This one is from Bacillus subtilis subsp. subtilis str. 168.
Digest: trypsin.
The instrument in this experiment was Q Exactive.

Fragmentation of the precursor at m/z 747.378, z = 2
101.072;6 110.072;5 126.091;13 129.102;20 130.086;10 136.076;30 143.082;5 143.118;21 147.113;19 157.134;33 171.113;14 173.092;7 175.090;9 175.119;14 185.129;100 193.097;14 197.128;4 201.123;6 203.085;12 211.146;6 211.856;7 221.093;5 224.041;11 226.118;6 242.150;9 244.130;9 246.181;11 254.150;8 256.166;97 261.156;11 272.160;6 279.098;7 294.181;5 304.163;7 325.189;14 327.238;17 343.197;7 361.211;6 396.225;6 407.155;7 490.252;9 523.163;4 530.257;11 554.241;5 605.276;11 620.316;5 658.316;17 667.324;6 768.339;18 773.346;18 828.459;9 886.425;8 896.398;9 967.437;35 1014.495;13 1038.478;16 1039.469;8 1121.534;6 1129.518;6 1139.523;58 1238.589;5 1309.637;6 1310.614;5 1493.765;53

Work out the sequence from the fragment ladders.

The precursor ion at m/z 747.378 carries charge 2+, so its neutral mass is 1492.741 Da.

y ladder (C-terminus first), start = water + proton (19.018):
y1 147.113: +128.095 = K
y2 246.181: +99.068 = V
y3 361.211: +115.030 = D
y4 490.252: +129.041 = E
y5 605.276: +115.024 = D
y6 768.339: +163.063 = Y
y7 896.398: +128.059 = Q
y8 967.437: +71.039 = A
y9 1038.478: +71.041 = A
y10 1139.523: +101.045 = T
y11 1238.589: +99.066 = V
y12 1309.637: +71.048 = A
MH+ exceeds the last y ion by 184.11, corresponding to possibly A + L/I (order not shown)

b ions, from the N-terminus, starting at a proton (1.007):
b2 185.129: +184.122 = possibly A + L/I (order not shown)
b3 256.166: +71.037 = A

Partial sequence: {184.122}AVTAAQYDEDVK.

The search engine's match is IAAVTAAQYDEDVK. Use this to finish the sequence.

Gap 184.122 -> IA (184.121)
The whole peptide comes to 1492.741 Da, against 1492.741 measured.

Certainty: confident, 99%
Peak identities:
- 101.072: imm Q
- 129.102: y1-18
- 130.086: y1-17
- 136.076: imm Y
- 143.082: internal AA
- 143.118: internal AV-28
- 147.113: y1
- 157.134: a2
- 171.113: internal AV
- 173.092: internal TA
- 185.129: b2
- 201.123: internal VT
- 226.118: internal TAA-18
- 242.150: internal AAV
- 244.130: internal TAA
- 246.181: y2
- 254.150: internal AVT-18
- 256.166: b3
- 272.160: internal AVT
- 279.098: internal YD
- 343.197: y3-18
- 361.211: y3
- 407.155: internal QYD
- 490.252: y4
- 605.276: y5
- 768.339: y6
- 896.398: y7
- 967.437: y8
- 1038.478: y9
- 1139.523: y10
- 1238.589: y11
- 1309.637: y12